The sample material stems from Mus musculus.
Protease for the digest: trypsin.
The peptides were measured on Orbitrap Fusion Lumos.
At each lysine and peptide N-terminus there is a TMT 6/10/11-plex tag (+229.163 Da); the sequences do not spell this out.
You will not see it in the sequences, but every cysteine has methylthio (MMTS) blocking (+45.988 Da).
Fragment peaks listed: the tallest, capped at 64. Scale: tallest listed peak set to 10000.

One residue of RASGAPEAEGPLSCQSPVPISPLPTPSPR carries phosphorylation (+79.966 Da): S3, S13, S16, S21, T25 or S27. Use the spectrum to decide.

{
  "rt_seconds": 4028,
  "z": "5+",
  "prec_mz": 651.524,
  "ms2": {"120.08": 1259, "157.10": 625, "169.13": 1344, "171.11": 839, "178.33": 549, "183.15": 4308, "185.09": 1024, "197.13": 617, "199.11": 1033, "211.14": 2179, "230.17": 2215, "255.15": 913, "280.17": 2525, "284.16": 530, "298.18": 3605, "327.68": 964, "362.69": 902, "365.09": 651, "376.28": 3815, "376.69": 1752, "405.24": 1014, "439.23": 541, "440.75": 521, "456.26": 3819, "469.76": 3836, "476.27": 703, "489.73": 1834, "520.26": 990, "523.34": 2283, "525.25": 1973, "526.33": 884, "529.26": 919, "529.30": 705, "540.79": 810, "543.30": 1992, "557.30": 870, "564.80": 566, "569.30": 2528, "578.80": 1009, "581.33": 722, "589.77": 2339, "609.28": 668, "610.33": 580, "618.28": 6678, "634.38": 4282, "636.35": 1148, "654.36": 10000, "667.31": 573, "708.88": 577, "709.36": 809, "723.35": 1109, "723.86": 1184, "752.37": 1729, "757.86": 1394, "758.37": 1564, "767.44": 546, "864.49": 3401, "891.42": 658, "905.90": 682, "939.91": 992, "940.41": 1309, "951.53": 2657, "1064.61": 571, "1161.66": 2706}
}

b8^2 at 525.25, b9^2 at 589.77 and b10^2 at 618.28: consistent with S3, not with S13. Take b8^2 at 525.25, b9^2 at 589.77 and b10^2 at 618.28: this evidence fits S3 and not S16. Placement on S3 fits b9^2 at 589.77, b10^2 at 618.28 and y11 at 1161.66; placement on S21 does not. Site = S3; peptide = RAS[Phospho]GAPEAEGPLSCQSPVPISPLPTPSPR.

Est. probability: 99%
Peak annotations: 456.26 [y4]; 557.30 [y5]; 654.36 [y6]; 327.68 [y6^2]; 767.44 [y7]; 864.49 [y8]; 951.53 [y9]; 476.27 [y9^2]; 1064.61 [y10]; 1161.66 [y11]; 581.33 [y11^2]; 752.37 [b5]; 376.69 [b5^2]; 489.73 [b7^2]; 525.25 [b8^2]; 589.77 [b9^2]; 618.28 [b10^2]; 723.35 [b12^2]; 255.15 [y2-17]; 439.23 [y4-17]; 636.35 [y6-18]; 526.33 [b3-98]; 440.75 [b7-98^2]; 540.79 [b9-98^2]; 569.30 [b10-98^2]; 609.28 [b10-18^2]; 757.86 [b13-18^2]; 939.91 [b16-18^2]; 940.41 [b16-17^2]; 157.10 [SP-28 internal]; 169.13 [PV-28 internal]; 171.11 [PT-28 internal]; 183.15 [PL-28 internal]; 185.09 [SP internal]; 197.13 [PV internal]; 199.11 [PT internal]; 211.14 [PL internal]; 280.17 [PLS-18 internal]; 284.16 [SPV internal]; 298.18 [PLS internal]; 365.09 [SCQ internal]; 230.17 [cleaved tag]; 723.86 [b12^2 13C]; 758.37 [b13-18^2 13C]